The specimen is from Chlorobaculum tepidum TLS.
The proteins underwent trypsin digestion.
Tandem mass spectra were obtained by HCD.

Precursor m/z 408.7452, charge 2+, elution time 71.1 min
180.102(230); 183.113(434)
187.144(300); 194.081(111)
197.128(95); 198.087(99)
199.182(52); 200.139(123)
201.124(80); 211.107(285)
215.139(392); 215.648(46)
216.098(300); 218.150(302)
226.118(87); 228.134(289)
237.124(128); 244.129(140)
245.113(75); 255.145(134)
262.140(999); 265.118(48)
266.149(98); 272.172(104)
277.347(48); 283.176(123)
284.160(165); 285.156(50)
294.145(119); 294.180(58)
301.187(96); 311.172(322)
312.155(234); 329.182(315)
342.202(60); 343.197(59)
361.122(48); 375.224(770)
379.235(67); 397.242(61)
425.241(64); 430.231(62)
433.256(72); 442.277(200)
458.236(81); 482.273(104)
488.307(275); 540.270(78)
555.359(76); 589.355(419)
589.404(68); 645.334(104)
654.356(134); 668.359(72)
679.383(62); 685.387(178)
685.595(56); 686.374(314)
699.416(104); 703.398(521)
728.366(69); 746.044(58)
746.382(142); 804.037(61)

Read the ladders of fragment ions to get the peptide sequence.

The neutral mass calculated from the precursor m/z 408.7452 and charge 2+ is 815.476 Da.

y fragments, read from the C-terminus, starting with one water and one proton (19.018):
y2 262.140: +243.122 = a gap (could be D + K, or R + S, in either order)
y3 375.224: +113.084 = L/I
y4 488.307: +113.083 = L/I
y5 589.355: +101.048 = T
y6 703.398: +114.043 = N
Last y -> MH+ (whole peptide): 113.09 = L/I

b series (read from the N-terminus; start 1.007, a proton):
b2 228.134: +227.127 = a gap (could be A + R, or L/I + N, or Q + V, in either order)
b3 329.182: +101.048 = T

These singly charged ions give only part of the sequence: LNTLL[243.122 Da]. L = Leu or Ile.

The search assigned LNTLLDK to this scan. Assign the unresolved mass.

DK accounts for the 243.122 gap (calc. 243.122).
Total: 815.475 Da calculated, 815.476 Da from the precursor.

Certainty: 99%
Fragment ions:
| m/z | ion |
|---|---|
| 187.144 | int(TL-CO) |
| 197.128 | int(TL-H2O) |
| 198.087 | int(NT-H2O) |
| 200.139 | a2 |
| 211.107 | b2-NH3 |
| 215.139 | int(TL) |
| 216.098 | int(NT) |
| 228.134 | b2 |
| 244.129 | y2-H2O |
| 245.113 | y2-NH3 |
| 262.140 | y2 |
| 301.187 | a3 |
| 311.172 | b3-H2O |
| 312.155 | b3-NH3 |
| 329.182 | b3 |
| 342.202 | int(LLD) |
| 343.197 | y6-H2O²⁺ |
| 375.224 | y3 |
| 425.241 | b4-NH3 |
| 488.307 | y4 |
| 589.355 | y5 |
| 685.387 | y6-H2O |
| 686.374 | y6-NH3 |
| 703.398 | y6 |